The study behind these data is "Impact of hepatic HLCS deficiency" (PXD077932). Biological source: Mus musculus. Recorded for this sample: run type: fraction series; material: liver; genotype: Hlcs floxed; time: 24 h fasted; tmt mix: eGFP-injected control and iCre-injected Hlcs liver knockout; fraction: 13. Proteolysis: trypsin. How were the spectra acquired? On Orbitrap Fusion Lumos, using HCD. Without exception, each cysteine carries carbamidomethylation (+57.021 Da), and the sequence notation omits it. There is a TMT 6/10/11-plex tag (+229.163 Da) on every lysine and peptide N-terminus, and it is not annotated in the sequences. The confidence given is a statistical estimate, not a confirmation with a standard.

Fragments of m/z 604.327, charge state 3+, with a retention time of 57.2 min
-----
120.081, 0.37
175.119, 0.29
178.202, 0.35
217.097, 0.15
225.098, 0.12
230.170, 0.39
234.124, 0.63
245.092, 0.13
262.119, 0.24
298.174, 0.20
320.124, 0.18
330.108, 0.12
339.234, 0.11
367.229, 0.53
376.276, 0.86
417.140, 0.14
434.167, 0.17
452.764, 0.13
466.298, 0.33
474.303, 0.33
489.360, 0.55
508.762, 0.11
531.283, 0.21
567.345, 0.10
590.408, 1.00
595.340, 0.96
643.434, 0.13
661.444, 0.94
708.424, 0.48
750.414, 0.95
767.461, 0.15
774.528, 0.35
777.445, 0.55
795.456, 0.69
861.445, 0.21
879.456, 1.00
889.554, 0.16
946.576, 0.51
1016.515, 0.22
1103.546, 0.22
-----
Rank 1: HVELSHEFESLVR
Probability: 99%
Mods: only the fixed ones
Formula: C78[13C]4H128N21[15N]O24
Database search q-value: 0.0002
From protein: Aromatic-L-amino-acid decarboxylase (Ddc, O88533)
Position in protein: 381-393
Precursor neutral mass: 1809.959 Da
Order taken from the database: F8-E9, S10-V12
Interpreted peaks:
mz,ion
120.08,imm(F)
175.12,y1+
225.10,internal-SH
230.17,whole tag
298.17,b3++
339.23,a1+
367.23,b1+
466.30,b2+
474.30,y4+
508.76,y8++
531.28,b7++
567.35,a3+
595.34,b3+
708.42,b4+
750.41,y6+
767.46,a5+
777.45,b5-H2O+
795.46,b5+
861.45,y7-H2O+
879.46,y7+
1016.52,y8+
1103.55,y9+